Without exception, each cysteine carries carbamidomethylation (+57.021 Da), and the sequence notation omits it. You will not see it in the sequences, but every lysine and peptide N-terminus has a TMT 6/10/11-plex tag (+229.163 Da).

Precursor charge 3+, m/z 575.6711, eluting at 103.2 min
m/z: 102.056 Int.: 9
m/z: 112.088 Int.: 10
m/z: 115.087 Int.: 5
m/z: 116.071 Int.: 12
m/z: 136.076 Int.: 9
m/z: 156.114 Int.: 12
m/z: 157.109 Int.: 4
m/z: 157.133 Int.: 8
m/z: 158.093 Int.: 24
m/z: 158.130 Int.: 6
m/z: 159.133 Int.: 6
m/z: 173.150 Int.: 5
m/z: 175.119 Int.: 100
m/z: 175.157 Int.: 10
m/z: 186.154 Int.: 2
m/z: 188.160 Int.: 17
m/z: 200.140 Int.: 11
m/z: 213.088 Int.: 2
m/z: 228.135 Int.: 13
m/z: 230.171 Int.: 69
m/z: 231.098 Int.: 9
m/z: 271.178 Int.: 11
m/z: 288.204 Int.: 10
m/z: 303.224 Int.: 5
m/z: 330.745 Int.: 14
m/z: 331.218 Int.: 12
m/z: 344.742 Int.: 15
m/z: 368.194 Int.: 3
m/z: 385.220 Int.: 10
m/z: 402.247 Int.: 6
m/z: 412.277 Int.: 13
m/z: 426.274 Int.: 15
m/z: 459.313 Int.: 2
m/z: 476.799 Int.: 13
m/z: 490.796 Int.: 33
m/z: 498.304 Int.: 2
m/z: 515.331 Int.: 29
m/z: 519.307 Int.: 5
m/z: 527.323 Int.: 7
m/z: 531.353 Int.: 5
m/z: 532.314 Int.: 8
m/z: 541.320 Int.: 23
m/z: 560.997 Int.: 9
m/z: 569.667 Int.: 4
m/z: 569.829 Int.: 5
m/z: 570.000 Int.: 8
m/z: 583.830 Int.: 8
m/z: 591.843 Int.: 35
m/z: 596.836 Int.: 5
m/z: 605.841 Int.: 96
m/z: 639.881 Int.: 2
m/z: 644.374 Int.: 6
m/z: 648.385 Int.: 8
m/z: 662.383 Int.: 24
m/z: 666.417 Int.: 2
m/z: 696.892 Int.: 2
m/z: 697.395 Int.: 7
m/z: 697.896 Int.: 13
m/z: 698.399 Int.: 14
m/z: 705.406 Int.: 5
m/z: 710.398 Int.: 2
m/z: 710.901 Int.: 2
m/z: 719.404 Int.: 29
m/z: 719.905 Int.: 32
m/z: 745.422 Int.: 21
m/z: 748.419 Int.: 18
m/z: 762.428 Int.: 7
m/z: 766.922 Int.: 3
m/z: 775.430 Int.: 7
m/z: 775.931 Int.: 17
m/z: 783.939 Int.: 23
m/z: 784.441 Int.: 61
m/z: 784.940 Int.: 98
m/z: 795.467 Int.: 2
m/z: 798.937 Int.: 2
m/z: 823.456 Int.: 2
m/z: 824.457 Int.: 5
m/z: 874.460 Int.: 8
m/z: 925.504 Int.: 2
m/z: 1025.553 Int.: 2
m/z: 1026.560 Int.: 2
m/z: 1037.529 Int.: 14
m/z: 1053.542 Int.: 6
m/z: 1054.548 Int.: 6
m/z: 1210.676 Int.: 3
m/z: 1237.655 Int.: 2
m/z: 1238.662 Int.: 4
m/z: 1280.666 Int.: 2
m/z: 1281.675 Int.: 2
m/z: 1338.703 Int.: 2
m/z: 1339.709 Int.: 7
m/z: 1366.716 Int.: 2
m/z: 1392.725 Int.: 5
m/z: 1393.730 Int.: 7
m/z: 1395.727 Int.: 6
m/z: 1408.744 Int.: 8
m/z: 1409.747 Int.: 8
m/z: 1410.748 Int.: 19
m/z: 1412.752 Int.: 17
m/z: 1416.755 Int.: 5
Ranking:
1. TKYETELNLR: 99%
Mods: only the fixed ones
Formula: C71[13C]8H131N17[15N]2O23
Error: +2.3 ppm
Cleavages seen: 9 of 9
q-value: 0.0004
Observed mass: 1723.991 Da
Peaks accounted for:
y1 175.119
b6²⁺ 605.841
intact tag 230.171
b4²⁺ 490.796
b8²⁺+i 719.905
y4 515.331
b8²⁺ 719.404
b7²⁺ 662.383
y1-NH3 158.093
b5²⁺ 541.320
y6 745.422
b3²⁺ 426.274
b2²⁺ 344.742
y9²⁺+i 698.399
y8 1037.529
y9²⁺ 697.896
int(LN) 228.135
b1 331.218
int(LN-CO) 200.140
y2-NH3 271.178
y2 288.204
y3-NH3 385.220
immonium R-NH3 112.088
immonium Y 136.076
immonium E 102.056
int(ET) 231.098
b5-H2O²⁺ 532.314
parent-NH3³⁺ 570.000
y7 874.460
y3 402.247
y5 644.374
a1 303.224
b6-H2O²⁺ 596.836
parent-H2O³⁺ 569.667
y1-H2O 157.109
b6 1210.676
b8-H2O²⁺+i 710.901
int(ET-H2O) 213.088
y4-NH3 498.304
b8-H2O²⁺ 710.398

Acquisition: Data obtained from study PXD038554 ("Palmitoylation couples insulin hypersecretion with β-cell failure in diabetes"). The sample was obtained from Mus musculus. The study asks how the depalmitoylation enzyme APT1 (Lypla1) shapes insulin secretion and β-cell failure in diabetes. Palmitoylated proteins were enriched by acyl-resin assisted capture from pancreatic islets of APT1 global knockout mice and profiled by TMT-labelled proteomics to find APT1 substrates, leading to Scamp1. Conditions of this sample: material: pancreatic islets; extract: acyl-RAC palmitoylated protein enrichment. The protein sample was treated with trypsin for digestion. Mass spectrometer used: Q Exactive HF.